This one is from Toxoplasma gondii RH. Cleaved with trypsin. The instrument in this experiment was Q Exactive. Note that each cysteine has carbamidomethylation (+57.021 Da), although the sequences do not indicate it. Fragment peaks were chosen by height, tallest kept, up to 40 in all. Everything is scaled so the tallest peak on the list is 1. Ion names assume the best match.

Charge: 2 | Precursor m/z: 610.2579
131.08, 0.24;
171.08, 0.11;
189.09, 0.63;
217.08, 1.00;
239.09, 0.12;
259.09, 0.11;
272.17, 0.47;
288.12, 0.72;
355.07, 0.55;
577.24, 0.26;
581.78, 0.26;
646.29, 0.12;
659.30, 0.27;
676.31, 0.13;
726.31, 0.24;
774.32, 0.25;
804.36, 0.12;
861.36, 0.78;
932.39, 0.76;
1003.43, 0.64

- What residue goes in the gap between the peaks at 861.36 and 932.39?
  The spacing comes out at 71.03. That corresponds to alanine (A), residue mass 71.04.

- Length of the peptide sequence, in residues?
  Peptide length = 11 residues.

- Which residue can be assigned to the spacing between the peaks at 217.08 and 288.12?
  The two peaks differ by 71.04; this matches alanine (A), residue mass 71.04.

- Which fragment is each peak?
  m/z 217.08: b2
m/z 861.36: y7
m/z 932.39: y8
m/z 288.12: b3
m/z 1003.43: y9
m/z 189.09: a2
m/z 272.17: y2
m/z 659.30: y5
m/z 774.32: y6
m/z 259.09: EE internal

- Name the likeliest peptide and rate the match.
  1. SEAASDEEEPR - 0.99

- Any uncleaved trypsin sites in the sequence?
  The peptide contains none.

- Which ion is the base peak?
  That's b2 at m/z 217.08, in other words the first 2 residues (SE), charge 1+.

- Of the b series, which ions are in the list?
  b2 and b3.

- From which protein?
  protein disulfide-isomerase (BN1205_064730, B9PM19), residues 473 to 483.